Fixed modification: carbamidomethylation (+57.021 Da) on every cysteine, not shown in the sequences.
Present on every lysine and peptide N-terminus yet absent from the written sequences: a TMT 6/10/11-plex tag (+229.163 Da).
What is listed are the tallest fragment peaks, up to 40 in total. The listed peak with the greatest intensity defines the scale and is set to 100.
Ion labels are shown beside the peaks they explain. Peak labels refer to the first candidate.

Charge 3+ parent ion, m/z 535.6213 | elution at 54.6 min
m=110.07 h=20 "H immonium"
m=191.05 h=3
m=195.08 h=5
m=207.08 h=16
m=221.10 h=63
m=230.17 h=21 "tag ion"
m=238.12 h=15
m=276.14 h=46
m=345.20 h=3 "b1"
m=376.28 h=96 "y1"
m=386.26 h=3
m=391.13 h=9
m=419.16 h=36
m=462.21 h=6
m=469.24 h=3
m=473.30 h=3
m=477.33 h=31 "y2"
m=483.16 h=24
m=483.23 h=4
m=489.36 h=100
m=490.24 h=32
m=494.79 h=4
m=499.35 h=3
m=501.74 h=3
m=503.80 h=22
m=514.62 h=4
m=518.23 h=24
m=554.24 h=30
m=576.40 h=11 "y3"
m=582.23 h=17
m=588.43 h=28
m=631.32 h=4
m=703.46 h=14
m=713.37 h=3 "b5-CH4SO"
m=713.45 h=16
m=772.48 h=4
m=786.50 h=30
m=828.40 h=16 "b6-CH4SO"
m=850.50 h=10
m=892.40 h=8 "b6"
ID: DM(+15.99)VGQ(+0.98)DHVTK
How sure: 90%
Alternative assignments: n/a
Formula: C62[13C]8H115N15[15N]2O23S
Calculated mass: 1603.8282 Da
Matched intensity: 27%
Protein's organism: Desulfitobacterium hafniense

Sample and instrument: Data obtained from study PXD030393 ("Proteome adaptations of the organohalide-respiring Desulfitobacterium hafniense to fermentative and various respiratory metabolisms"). The specimen is from Desulfitobacterium hafniense DCB-2. Sample conditions: strain: DCB-2; material: cells; extract: OFF-Gel peptide fraction; fraction: 02. The proteins underwent trypsin digestion. The measurements used Orbitrap Fusion Lumos as the mass spectrometer and HCD for fragmentation.